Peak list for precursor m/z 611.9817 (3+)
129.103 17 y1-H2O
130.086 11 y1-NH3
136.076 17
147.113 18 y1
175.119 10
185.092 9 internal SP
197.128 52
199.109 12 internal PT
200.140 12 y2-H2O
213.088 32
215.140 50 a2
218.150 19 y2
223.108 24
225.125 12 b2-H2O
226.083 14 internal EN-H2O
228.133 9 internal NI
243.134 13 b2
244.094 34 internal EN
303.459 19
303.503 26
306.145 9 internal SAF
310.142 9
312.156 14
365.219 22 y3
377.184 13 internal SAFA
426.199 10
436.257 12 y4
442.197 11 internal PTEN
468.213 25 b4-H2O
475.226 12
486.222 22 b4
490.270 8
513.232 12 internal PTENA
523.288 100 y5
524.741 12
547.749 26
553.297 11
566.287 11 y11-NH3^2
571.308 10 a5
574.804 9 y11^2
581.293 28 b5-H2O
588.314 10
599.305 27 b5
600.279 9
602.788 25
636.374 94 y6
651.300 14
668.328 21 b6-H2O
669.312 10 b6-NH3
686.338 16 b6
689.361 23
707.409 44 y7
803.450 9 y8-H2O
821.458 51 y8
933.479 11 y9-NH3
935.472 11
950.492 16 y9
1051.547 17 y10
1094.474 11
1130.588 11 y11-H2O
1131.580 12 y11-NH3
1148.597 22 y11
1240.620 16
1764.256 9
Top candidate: EIENISPTENAISAFAK (0.99)
PTMs: none
Share of listed intensity explained: 68%
Bonds covered: 14 of 16
Precursor neutral mass: 1832.923 Da
Residues the ladder does not order: E1-I2, E3-N4

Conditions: The sample comes from Drosophila melanogaster. Recorded for this sample: material: cultured cells; medium: Schneider's Drosophila medium; time: 48 h. Digested with trypsin. Spectra were recorded on Q Exactive HF using HCD fragmentation.